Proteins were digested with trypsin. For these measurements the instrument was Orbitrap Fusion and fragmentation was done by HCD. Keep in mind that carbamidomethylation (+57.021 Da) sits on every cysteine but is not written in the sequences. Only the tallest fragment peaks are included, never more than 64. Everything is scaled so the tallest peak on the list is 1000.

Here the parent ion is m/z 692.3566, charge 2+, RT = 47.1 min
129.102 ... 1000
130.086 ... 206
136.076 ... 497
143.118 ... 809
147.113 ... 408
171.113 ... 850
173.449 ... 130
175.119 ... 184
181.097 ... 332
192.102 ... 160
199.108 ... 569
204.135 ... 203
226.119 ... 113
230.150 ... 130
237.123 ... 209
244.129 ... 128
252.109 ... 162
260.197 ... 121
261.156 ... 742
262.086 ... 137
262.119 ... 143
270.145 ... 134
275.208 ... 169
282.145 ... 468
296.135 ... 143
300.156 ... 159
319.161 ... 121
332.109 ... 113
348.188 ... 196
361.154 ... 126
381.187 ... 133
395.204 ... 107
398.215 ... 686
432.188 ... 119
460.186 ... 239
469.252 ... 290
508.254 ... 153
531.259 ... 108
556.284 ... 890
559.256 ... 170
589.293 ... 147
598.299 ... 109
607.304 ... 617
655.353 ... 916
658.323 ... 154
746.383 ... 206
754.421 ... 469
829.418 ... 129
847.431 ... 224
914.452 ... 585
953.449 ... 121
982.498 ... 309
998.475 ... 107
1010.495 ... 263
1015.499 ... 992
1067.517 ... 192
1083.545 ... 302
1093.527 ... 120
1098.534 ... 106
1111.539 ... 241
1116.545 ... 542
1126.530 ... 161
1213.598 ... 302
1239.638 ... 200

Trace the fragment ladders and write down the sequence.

The 2+ precursor at m/z 692.3566 corresponds to a neutral mass of 1382.699 Da.

In the y series, reading runs from the C-terminus and begins at water plus a proton (19.018):
y1 147.113: +128.095 = K
y2 261.156: +114.043 = N
y3 398.215: +137.059 = H
y4 469.252: +71.037 = A
y5 556.284: +87.032 = S
y6 655.353: +99.069 = V
y7 754.421: +99.068 = V
y8 914.452: +160.031 = C(+57.02)
y9 1015.499: +101.047 = T
y10 1116.545: +101.046 = T
y11 1213.598: +97.053 = P
Going from the last y ion to the whole peptide (MH+): 170.11 = tentatively A + V, or G + L/I, order unknown

From these steps alone: <170.11>PTTCVVSAHNK.

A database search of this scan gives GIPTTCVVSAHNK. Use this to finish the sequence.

Gap 170.11 -> GI (170.106)
The whole peptide comes to 1382.698 Da, against 1382.699 measured.

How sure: secure, 99%
Fragment assignments:
y_1-H2O 129.102
y_1-NH3 130.086
a_2 143.118
y_1 147.113
b_2 171.113
internal-PT-H2O 181.097
internal-PT 199.108
y_2-NH3 244.129
internal-HN 252.109
y_2 261.156
internal-TC 262.086
internal-PTT-H2O 282.145
internal-SAH 296.135
internal-PTT 300.156
internal-TCV 361.154
y_3-NH3 381.187
internal-VSAH 395.204
y_3 398.215
internal-PTTC 460.186
y_4 469.252
y_9²⁺ 508.254
y_5 556.284
internal-PTTCV 559.256
y_11-H2O²⁺ 598.299
y_11²⁺ 607.304
y_6 655.353
internal-PTTCVV 658.323
y_7 754.421
y_8 914.452
y_9-NH3 998.475
y_9 1015.499
y_10-H2O 1098.534
y_10 1116.545
y_11 1213.598